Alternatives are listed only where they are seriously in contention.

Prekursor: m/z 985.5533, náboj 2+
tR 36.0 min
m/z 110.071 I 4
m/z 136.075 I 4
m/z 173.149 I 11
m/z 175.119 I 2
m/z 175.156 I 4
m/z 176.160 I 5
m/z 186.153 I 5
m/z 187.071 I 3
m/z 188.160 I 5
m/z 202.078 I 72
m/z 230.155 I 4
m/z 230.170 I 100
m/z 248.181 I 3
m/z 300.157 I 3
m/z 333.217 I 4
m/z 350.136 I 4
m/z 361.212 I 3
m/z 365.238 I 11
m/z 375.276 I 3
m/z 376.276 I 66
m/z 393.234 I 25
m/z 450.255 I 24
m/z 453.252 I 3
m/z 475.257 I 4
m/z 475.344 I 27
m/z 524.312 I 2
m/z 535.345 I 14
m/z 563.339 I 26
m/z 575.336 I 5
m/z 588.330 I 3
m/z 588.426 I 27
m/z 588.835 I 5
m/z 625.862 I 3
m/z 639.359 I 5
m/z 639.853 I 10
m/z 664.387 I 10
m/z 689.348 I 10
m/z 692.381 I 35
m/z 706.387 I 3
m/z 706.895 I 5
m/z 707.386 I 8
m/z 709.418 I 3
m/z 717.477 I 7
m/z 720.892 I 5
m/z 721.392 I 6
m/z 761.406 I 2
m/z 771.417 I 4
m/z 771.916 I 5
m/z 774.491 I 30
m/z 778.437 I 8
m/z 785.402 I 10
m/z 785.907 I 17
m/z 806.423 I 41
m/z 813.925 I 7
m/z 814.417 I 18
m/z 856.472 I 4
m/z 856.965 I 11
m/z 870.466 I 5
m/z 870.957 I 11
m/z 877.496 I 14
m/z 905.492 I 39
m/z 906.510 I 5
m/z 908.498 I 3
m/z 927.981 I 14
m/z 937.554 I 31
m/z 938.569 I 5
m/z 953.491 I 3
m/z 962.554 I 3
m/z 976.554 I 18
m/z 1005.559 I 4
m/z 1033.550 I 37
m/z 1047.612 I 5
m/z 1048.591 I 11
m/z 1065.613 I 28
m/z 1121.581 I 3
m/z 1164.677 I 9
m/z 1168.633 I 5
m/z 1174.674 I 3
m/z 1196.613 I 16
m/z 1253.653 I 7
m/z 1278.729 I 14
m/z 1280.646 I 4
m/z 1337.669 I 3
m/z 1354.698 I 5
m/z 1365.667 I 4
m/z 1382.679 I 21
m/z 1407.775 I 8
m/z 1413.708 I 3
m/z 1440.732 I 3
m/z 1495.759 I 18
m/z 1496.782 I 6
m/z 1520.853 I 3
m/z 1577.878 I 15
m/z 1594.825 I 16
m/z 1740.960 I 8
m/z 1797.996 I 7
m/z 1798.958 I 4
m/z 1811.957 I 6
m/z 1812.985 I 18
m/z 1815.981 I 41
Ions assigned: 376.276 [y1] | 475.344 [y2] | 588.426 [y3] | 717.477 [y4] | 774.491 [y5] | 937.554 [y6] | 1065.613 [y7] | 1164.677 [y8] | 1278.729 [y9] | 1407.775 [y10] | 1520.853 [y11] | 1577.878 [y12] | 393.234 [b1] | 450.255 [b2] | 563.339 [b3] | 692.381 [b4] | 806.423 [b5] | 905.492 [b6] | 1033.550 [b7] | 1196.613 [b8] | 1382.679 [b10] | 1495.759 [b11] | 1594.825 [b12] | 1047.612 [y7-H2O] | 1048.591 [y7-NH3] | 365.238 [a1] | 535.345 [a3] | 664.387 [a4] | 877.496 [a6] | 1005.559 [a7] | 976.554 [p-H2O++] | 187.071 [internal-GE] | 300.157 [internal-GLE] | 350.136 [internal-YGE] | 136.075 [immonium Y] | 230.170 [cleaved tag]
Match: [TMT6plex]-YGLENVQYGELVK[TMT6plex] [0.99]
Mods: a TMT 6/10/11-plex tag on the N-terminus and a TMT 6/10/11-plex tag on K13; Precursor error: -0.3 ppm; Bond coverage: 12 of 12; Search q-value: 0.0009; Measured neutral mass: 1969.092 Da; Specificity: one end was not made by the enzyme; Order not fixed by the main ion series: none

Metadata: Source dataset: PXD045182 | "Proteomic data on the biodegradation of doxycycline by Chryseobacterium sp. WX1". The sample comes from Chryseobacterium sp. P567. Sample details: strain: WX1; material: cells; time: 24 h; medium: doxycycline degradation medium. Protease for the digest: trypsin. Peptides were fragmented with HCD and the spectra were recorded on Orbitrap Exploris 480.